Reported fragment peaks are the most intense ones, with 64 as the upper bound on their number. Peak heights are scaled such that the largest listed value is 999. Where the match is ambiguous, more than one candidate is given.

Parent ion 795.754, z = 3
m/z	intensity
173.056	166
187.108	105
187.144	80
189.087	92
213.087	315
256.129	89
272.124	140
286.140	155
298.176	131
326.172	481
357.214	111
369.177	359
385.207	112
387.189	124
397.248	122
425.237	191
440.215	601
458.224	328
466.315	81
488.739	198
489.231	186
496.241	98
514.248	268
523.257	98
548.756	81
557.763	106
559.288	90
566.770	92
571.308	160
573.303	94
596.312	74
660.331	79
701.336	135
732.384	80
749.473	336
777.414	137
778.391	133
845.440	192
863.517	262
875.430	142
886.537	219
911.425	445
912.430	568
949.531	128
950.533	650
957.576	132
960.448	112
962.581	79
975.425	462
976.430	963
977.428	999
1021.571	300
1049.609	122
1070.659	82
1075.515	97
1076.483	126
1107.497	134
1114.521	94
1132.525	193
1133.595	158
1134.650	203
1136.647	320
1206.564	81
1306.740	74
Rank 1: TPVFQSSQTSSVSSVNPSVTTIK(+4) - 0.90
Mods: a SILAC label on K23
Calculated monoisotopic mass: 2384.2373 Da
Bond coverage: 10 of 22
Protein's organism: Homo sapiens
Neutral mass: 2384.240 Da
Order taken from the database: T1-V3, F4-Q5, S7-Q8, T9-V12, P17-V19, T20-K23
Identified fragments:
- b3+, 298.176
- y4+, 466.315
- b5+, 573.303
- b6+, 660.331
- y7+, 749.473
- y8+, 863.517
- b8+, 875.430
- y9+, 962.581
- y10+, 1049.609
- b11-H2O+, 1132.525
- y22-H2O++, 1133.595
- y11+, 1136.647

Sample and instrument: This sample is of Homo sapiens origin. SILAC HAP1 lysates (RIPA, 500 mM NaCl, sonication) pooled 1:1:1, acetone precipitated, trypsin digested; diGly antibody or TiO2 enrichment, SCX fractionation, StageTips; nanoLC C18 55 cm, DDA top15 HCD on Orbitrap. The sample: strain: HAP1; material: cells; dose: 5 µM; time: 4 hours; extract: diGly (ubiquitin remnant) peptide enrichment. The proteins had been digested by trypsin. Fragmentation: HCD; instrument: Q Exactive Plus.